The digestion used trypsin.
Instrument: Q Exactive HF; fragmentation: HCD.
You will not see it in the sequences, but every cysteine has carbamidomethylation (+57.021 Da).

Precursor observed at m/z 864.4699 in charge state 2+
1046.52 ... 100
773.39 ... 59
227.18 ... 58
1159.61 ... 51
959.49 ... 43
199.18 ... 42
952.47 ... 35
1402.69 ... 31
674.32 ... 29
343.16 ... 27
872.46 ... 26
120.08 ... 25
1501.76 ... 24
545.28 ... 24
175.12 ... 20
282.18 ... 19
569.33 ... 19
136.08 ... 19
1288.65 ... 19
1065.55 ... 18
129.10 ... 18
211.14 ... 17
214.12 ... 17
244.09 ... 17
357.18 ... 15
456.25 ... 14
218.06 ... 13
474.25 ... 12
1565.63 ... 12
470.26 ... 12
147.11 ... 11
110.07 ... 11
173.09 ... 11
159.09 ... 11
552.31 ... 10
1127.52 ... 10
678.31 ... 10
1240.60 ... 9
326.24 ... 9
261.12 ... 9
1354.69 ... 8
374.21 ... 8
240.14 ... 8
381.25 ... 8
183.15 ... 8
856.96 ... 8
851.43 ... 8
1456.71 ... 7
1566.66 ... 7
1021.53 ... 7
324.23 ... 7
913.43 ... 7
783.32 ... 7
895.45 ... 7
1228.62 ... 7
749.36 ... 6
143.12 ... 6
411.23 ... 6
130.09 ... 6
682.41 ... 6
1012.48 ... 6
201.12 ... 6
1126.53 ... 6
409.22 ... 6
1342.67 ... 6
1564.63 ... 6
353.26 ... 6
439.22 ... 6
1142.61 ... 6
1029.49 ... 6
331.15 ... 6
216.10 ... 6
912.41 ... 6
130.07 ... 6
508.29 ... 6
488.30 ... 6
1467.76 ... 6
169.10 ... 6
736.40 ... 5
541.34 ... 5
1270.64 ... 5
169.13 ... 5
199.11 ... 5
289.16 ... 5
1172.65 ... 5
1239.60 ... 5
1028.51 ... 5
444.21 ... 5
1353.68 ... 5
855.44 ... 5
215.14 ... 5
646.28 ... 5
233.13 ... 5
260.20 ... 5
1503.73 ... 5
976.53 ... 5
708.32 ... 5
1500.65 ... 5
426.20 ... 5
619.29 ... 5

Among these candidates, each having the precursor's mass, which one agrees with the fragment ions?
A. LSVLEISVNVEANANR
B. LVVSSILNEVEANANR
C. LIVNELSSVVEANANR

Candidate C: LIVNELSSVVEANANR. b and y ions matched to peaks: 8 for A, 6 for B and 17 for C.

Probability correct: 99%
Explained peaks:
- 175.12: y1
- 199.18: a2
- 201.12: internal-LS
- 214.12: internal-VN
- 216.10: internal-NE-CO
- 227.18: b2
- 244.09: internal-NE
- 289.16: y2
- 326.24: b3
- 343.16: internal-VNE
- 357.18: internal-NEL
- 444.21: internal-NELS
- 456.25: internal-IVNE
- 474.25: y4
- 541.34: a5
- 545.28: y5
- 552.31: b5-NH3
- 569.33: b5
- 674.32: y6
- 682.41: b6
- 773.39: y7
- 855.44: y8-NH3
- 872.46: y8
- 959.49: y9
- 1028.51: y10-H2O
- 1029.49: y10-NH3
- 1046.52: y10
- 1159.61: y11
- 1270.64: y12-H2O
- 1288.65: y12
- 1402.69: y13
- 1501.76: y14
Probable co-eluting peptide: TAVNNYIGSLNWGYR, charge 2, m/z 864.43; its peaks: b2 173.09, y7 895.45, y8 952.47, y9 1065.55, y10 1228.62